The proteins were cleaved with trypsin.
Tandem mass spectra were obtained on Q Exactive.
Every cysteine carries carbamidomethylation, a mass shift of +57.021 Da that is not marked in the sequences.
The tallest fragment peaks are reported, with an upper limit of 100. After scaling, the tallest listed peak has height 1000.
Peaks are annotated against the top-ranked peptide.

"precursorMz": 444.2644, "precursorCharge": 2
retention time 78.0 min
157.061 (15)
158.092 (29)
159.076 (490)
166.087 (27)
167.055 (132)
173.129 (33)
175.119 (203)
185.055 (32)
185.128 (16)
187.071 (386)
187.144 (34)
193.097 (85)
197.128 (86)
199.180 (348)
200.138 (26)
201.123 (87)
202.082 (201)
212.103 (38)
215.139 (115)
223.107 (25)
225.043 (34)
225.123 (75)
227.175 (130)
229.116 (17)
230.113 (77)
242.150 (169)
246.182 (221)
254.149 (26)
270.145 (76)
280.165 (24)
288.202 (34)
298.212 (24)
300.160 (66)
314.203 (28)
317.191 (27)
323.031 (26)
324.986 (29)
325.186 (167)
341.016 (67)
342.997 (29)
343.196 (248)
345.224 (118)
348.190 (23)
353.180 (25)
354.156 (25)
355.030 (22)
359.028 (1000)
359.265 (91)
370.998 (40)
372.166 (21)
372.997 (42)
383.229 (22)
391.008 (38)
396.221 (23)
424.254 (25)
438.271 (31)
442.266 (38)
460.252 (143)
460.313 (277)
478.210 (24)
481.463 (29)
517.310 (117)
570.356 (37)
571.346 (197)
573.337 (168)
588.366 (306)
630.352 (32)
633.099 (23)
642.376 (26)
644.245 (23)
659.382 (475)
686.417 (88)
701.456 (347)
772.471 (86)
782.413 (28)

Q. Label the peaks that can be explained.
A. y2 +VK at 246.182, y3 +L at 359.265, y4 +T at 460.313, y5 +Q at 588.366, y6 +L at 701.456, b2 +GE at 187.071, y5-H2O at 570.356, y5-NH3 at 571.346, a2 at 159.076, LQT-H2O internal at 325.186, LQT internal at 343.196, QTLV internal at 442.266

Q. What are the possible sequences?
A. {"GELQTLVK": "99%"}
Likely interfering peptide: LLAASLAAR/2 at m/z 443.28, with y1 at 175.119, b2 at 227.175, b3 at 298.212, y3 at 317.191, y5 at 517.310, y7 at 659.382, y8 at 772.471